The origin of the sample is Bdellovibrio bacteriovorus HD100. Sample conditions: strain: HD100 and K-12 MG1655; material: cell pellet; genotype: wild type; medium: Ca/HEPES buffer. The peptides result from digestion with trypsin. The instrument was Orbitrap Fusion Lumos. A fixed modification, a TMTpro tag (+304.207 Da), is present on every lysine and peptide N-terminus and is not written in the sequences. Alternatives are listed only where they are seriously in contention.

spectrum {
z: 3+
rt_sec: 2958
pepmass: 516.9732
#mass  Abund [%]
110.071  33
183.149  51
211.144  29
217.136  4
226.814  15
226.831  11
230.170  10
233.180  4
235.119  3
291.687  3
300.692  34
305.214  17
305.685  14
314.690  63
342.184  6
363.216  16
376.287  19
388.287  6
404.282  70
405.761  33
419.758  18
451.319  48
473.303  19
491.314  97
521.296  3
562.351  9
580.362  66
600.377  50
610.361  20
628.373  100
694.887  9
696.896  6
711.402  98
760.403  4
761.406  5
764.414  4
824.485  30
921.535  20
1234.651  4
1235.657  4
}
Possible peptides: {"VSHPLMEK": "99%"}
PTMs: only the fixed ones | Monoisotopic mass: 1547.8991 Da | Precursor error: -0.8 ppm | Bonds covered: 7 of 7 | From protein: ATP synthase gamma chain (atpG, Q6MGM6) | Protein's organism: Bdellovibrio bacteriovorus
Fragment annotation:
451.319  y1 +K
580.362  y2 +E
711.402  y3 +M
824.485  y4 +L
921.535  y5 +P
404.282  b1 +V
491.314  b2 +S
628.373  b3 +H
314.690  b3++
363.216  b4++ +P
419.758  b5++ +L
562.351  y2-H2O
473.303  b2-H2O
610.361  b3-H2O
305.685  b3-H2O++
376.287  a1
600.377  a3
183.149  int. PL-CO
211.144  int. PL
235.119  int. HP
342.184  int. PLM
110.071  immonium H
305.214  intact tag